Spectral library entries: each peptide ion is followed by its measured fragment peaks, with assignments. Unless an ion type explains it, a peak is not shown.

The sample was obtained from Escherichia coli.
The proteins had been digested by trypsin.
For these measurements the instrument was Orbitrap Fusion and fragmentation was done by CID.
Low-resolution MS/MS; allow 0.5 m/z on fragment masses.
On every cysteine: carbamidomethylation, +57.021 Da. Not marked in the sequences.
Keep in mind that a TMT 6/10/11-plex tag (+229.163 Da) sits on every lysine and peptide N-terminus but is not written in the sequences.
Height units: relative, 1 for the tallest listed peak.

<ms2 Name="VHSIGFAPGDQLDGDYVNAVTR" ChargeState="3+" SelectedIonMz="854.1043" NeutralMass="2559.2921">
<mz>471.3 560.3 669.9 726.7 783.8 810.4 812.4 822.4 823.3 837.0 845.7 870.5 941.6 942.4 951.8 1093.5 1109.5 1110.4 1143.3 1222.6 1619.7</mz>
<rel>0.15 0.15 0.60 0.52 0.25 0.92 0.43 0.22 0.12 0.19 0.11 0.26 1.00 0.47 0.34 0.12 0.36 0.25 0.31 0.16 0.28</rel>
<label>"b7++" "y5" "b11++" "b12++" "b13++" "y15++" "b14++" "y7" "y7 M+1" "y16-H2O++" "y16++" "b6" "b7" "b7 M+1" "b16++" "b19++" "y10" "y10 M+1" "b20++" "y11" "y15"</label>
</ms2>
P(correct): 99%

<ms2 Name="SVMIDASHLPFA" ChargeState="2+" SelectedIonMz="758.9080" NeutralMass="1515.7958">
<mz>334.2 526.7 535.7 592.4 640.7 660.3 714.4 749.9 775.4 846.5 933.4 1070.5 1183.6 1184.5</mz>
<rel>0.24 0.33 0.69 0.80 0.08 0.06 0.21 0.12 0.13 0.09 0.25 0.27 1.00 0.21</rel>
<label>"y3" "b8-H2O++" "b8++" "b9++" "b10++" "b4" "b11++" "precursor-H2O++" "b5" "b6" "b7" "b8" "b9" "b9 M+1"</label>
</ms2>
P(correct): 99%